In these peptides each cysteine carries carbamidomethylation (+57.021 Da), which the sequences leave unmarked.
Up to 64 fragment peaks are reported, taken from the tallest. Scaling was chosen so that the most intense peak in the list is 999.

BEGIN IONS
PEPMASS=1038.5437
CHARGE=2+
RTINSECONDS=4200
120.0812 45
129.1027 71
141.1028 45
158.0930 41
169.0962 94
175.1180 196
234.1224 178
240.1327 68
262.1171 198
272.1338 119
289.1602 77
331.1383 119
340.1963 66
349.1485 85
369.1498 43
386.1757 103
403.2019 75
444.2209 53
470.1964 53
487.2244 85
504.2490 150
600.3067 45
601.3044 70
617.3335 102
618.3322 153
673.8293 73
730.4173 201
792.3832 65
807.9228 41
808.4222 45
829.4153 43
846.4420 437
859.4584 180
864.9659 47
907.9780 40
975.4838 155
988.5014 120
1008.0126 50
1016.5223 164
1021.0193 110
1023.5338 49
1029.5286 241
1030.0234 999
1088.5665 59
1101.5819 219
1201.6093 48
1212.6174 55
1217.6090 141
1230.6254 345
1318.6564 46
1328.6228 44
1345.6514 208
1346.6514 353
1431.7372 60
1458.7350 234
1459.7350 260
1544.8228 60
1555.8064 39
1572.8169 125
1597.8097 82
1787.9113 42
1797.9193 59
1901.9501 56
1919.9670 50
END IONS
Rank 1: NFSLRLDELEELLTNNR - almost certain
Chemical formula: C89H146N26O31
Monoisotopic mass: 2075.0647 Da
Intensity explained: 86%
Bonds covered: 15 of 16
Order not shown by the fragments: N1-F2
Peaks accounted for: 120.0812 -> immonium F | 158.0930 -> y1-NH3 | 175.1180 -> y1 | 234.1224 -> a2 | 262.1171 -> b2 | 272.1338 -> y2-NH3 | 289.1602 -> y2 | 331.1383 -> b3-H2O | 349.1485 -> b3 | 386.1757 -> y3-NH3 | 403.2019 -> y3 | 444.2209 -> b4-H2O | 487.2244 -> y4-NH3 | 504.2490 -> y4 | 600.3067 -> y5-NH3 | 601.3044 -> b5-NH3 | 617.3335 -> y5 | 618.3322 -> b5 | 673.8293 -> b11 2+ | 730.4173 -> y6 | 807.9228 -> y13 2+ | 808.4222 -> y13 2+ 13C | 829.4153 -> b7-NH3 | 846.4420 -> b7 | 859.4584 -> y7 | 907.9780 -> y15 2+ | 975.4838 -> b8 | 988.5014 -> y8 | 1029.5286 -> parent-H2O 2+ | 1030.0234 -> parent-NH3 2+ | 1088.5665 -> b9 | 1101.5819 -> y9 | 1212.6174 -> y10-H2O | 1217.6090 -> b10 | 1230.6254 -> y10 | 1318.6564 -> a11 | 1345.6514 -> y11 | 1346.6514 -> b11 | 1431.7372 -> a12 | 1458.7350 -> y12 | 1459.7350 -> b12 | 1544.8228 -> a13 | 1572.8169 -> b13 | 1597.8097 -> y13-NH3 | 1787.9113 -> b15 | 1797.9193 -> y15-NH3 | 1901.9501 -> b16

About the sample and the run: Source organism: Homo sapiens. Recorded for this sample: clinical group: histologically normal; time: fetal; material: heart; extract: basic reversed-phase peptide fractionation; method: basic reversed-phase fractionation, LTQ Orbitrap Elite; fraction: 18. Proteolysis was carried out with trypsin. Fragmentation = HCD.